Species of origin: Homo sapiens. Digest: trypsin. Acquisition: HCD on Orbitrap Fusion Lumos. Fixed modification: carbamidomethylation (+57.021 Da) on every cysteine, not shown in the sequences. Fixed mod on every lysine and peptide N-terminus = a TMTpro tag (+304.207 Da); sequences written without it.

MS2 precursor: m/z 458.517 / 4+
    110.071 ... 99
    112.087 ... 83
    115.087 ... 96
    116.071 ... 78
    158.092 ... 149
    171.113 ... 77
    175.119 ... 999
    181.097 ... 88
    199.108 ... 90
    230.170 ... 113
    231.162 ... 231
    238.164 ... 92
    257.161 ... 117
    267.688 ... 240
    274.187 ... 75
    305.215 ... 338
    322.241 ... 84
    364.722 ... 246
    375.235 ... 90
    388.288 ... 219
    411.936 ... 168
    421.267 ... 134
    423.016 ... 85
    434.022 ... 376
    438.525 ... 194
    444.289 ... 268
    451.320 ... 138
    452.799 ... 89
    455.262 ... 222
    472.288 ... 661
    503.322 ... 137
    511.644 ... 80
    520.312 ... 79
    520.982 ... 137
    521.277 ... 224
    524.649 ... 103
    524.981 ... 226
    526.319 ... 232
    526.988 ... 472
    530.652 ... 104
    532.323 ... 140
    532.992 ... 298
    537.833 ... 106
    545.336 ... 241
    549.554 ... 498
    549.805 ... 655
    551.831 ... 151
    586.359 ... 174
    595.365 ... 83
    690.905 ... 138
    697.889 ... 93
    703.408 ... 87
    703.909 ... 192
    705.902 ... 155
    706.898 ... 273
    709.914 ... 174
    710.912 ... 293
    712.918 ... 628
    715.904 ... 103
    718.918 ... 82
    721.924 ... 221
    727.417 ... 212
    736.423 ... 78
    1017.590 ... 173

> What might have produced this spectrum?
RTPS(+79.97)TKPTVR
Posterior probability: 0.95

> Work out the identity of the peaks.
mz,ion
112.087,Imm-R-NH3
158.092,y1-NH3
175.119,y1
231.162,b1^2+
257.161,y2-NH3
274.187,y2
305.215,whole tag
364.722,b4-H3PO4^2+
375.235,y3
434.022,prec-H3PO4^4+
444.289,y5-NH3^2+
452.799,y5^2+
455.262,y4-NH3
472.288,y4
503.322,y6^2+
537.833,y7-H3PO4^2+
545.336,b2-NH3
586.359,y8-H3PO4^2+

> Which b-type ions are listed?
b1.